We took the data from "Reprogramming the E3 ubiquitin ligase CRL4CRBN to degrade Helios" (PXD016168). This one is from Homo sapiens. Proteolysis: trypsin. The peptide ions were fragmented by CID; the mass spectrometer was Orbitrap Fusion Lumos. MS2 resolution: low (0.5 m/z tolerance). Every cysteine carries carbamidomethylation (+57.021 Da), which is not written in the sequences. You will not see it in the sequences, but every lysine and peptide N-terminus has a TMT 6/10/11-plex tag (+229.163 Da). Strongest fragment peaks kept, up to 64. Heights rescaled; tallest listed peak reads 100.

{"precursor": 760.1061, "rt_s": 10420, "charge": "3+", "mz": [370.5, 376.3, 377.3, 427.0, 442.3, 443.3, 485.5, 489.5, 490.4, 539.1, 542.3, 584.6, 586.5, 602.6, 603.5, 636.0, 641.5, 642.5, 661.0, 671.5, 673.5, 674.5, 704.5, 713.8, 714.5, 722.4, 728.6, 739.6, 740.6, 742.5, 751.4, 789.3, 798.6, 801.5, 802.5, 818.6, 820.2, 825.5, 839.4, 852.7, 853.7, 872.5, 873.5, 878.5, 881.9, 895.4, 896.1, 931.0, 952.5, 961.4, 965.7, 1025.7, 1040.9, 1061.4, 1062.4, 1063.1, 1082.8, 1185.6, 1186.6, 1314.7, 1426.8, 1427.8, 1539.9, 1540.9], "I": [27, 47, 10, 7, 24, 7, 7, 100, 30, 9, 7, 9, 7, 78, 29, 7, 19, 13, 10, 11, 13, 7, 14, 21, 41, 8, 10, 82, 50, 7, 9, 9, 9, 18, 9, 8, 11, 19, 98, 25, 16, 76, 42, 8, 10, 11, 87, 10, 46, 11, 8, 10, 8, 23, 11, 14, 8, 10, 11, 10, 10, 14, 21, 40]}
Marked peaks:
* 376.3 = y1 +K
* 489.5 = y2 +I
* 602.6 = y3 +L
* 739.6 = y4 +H
* 370.5 = y4(2+)
* 852.7 = y5 +L
* 427.0 = y5(2+)
* 965.7 = y6 +L
* 641.5 = b4
* 801.5 = b5 +C
* 872.5 = b6 +A
* 485.5 = b7(2+) +P
* 1185.6 = b9 +SE
* 1426.8 = b11 +QL
* 713.8 = b11(2+)
* 1539.9 = b12 +L
* 839.4 = b13(2+) +H
* 584.6 = b9-H2O(2+) or y3-H2O
* 377.3 = y1 iso1
* 490.4 = y2 iso1
* 603.5 = y3 iso1
* 740.6 = y4 iso1
* 802.5 = b5 iso1
* 853.7 = y5 iso1
* 873.5 = b6 iso1
Proposed peptide: PQSVCAPSEQLLHLIK - confident
Modifications: only the fixed ones | Monoisotopic mass: 2277.2921 Da | Error: +1.9 ppm | Matched intensity: 59% | Backbone bonds with an ion: 11 of 15 | Species: Homo sapiens | Residues the ladder does not order: P1-V4, S8-E9